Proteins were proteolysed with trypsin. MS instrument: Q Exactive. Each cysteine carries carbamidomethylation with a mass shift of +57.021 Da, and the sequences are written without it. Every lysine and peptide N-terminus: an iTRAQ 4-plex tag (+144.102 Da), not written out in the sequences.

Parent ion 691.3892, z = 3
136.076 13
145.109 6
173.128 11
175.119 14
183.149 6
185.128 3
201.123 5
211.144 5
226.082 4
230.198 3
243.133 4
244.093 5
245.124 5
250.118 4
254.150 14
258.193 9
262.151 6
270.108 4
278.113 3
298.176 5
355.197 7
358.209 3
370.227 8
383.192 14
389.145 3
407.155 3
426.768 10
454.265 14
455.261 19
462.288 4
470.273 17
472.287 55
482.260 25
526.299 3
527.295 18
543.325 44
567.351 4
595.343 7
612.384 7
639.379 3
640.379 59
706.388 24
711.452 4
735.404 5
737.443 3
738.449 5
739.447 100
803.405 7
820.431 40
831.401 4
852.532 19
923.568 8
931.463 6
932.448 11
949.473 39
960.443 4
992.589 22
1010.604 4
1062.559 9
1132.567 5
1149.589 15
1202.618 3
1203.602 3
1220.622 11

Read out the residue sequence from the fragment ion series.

Since the precursor at m/z 691.3892 has charge 3+, its neutral mass is 2071.146 Da.

Series: y; read from: C-terminus; start: water plus a proton (19.018):
y1 175.119: +156.101 = R
y2 262.151: +87.032 = S
y4 472.287: +210.136 = a gap that may be L/I + P (this step gives no order)
y5 543.325: +71.038 = A
y6 706.388: +163.063 = Y
y7 820.431: +114.043 = N
y8 949.473: +129.042 = E
y9 1062.559: +113.086 = L/I
y10 1149.589: +87.030 = S
y11 1220.622: +71.033 = A
From: last y ion; to: whole peptide (MH+); difference: 851.53 = unidentified residues

Here is the b series, read from the N-terminus and starting from a proton (1.007):
b1 258.193: +257.186 = L/I with the terminal +144.10
b3 470.273: +212.080 = a gap that may be D + P (this step gives no order)
b4 527.295: +57.022 = G
b5 640.379: +113.084 = L/I
b6 739.447: +99.068 = V
b7 852.532: +113.085 = L/I
b8 923.568: +71.036 = A
b9 1010.604: +87.036 = S

Combined: L{212.080}GLVLASLENYA{210.136}SR. These steps give only the mass of each gap. L is written for L/I.

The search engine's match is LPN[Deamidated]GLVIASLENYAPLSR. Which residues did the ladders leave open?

The gap of 212.080 is PN[Deamidated], calculated 212.080.
The gap of 210.136 is PL, calculated 210.137.
Its calculated mass is 2071.144 Da, and the precursor gives 2071.146.

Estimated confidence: very high
Interpreted peaks: y1 = 175.119; y2 = 262.151; y4 = 472.287; y5 = 543.325; y6 = 706.388; y7 = 820.431; y8 = 949.473; y9 = 1062.559; y10 = 1149.589; y11 = 1220.622; b1 = 258.193; b3 = 470.273; b4 = 527.295; b5 = 640.379; b6 = 739.447; b7 = 852.532; b8 = 923.568; b9 = 1010.604; y2-17 = 245.124; y3-17 = 358.209; y4-17 = 455.261; y5-17 = 526.299; y7-17 = 803.405; y8-18 = 931.463; y8-17 = 932.448; y10-17 = 1132.567; y11-18 = 1202.618; y11-17 = 1203.602; b9-18 = 992.589; a1 = 230.198; a5 = 612.384; a6 = 711.452; SL-28 internal = 173.128; PL-28 internal = 183.149; IA internal = 185.128; SL internal = 201.123; PL internal = 211.144; EN-18 internal = 226.082; LE internal = 243.133; EN internal = 244.093; NY-28 internal = 250.118; PN[Deamidated]G internal = 270.108; NY internal = 278.113; PLS internal = 298.176; PN[Deamidated]GL internal = 383.192; ENY-18 internal = 389.145; ENY internal = 407.155; PN[Deamidated]GLV internal = 482.260; PN[Deamidated]GLVI internal = 595.343; Imm-Y = 136.076; tag ion = 145.109